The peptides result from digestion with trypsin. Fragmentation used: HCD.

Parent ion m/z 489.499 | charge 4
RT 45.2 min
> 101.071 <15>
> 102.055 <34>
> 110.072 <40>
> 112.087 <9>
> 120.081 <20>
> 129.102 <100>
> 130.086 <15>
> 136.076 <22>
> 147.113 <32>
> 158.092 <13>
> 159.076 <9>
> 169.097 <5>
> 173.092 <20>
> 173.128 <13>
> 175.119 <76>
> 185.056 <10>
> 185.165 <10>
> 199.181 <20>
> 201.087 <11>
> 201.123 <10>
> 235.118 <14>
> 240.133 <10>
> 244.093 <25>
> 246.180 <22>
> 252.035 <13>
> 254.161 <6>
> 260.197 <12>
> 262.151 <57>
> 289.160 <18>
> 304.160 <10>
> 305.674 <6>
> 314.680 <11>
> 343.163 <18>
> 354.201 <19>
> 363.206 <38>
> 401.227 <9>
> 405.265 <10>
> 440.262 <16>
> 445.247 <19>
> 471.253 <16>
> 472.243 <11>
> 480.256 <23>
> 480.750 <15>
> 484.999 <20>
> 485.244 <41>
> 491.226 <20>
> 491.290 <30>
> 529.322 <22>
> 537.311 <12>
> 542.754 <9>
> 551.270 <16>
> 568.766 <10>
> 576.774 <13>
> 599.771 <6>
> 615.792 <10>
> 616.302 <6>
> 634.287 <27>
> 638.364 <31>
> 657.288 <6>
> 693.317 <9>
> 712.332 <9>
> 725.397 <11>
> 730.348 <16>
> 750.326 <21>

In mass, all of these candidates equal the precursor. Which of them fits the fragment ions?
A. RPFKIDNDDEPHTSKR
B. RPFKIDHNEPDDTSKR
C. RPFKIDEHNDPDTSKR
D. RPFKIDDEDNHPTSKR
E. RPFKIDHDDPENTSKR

Answer A: RPFKIDNDDEPHTSKR.

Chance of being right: 99%
Fragment assignments: 102.055 E immonium, 110.072 H immonium, 112.087 R-NH3 immonium, 120.081 F immonium, 158.092 y1-NH3, 175.119 y1, 254.161 b2, 305.674 y5-H2O++, 314.680 y5++, 343.163 int IDN, 354.201 y6-H2O++, 363.206 y6++, 401.227 b3, 471.253 int KIDN, 484.999 parent-H2O++++, 485.244 y8++, 491.290 y4, 529.322 b4, 542.754 y9++, 551.270 b9++, 599.771 y10++, 615.792 b10++, 657.288 y11++, 725.397 y6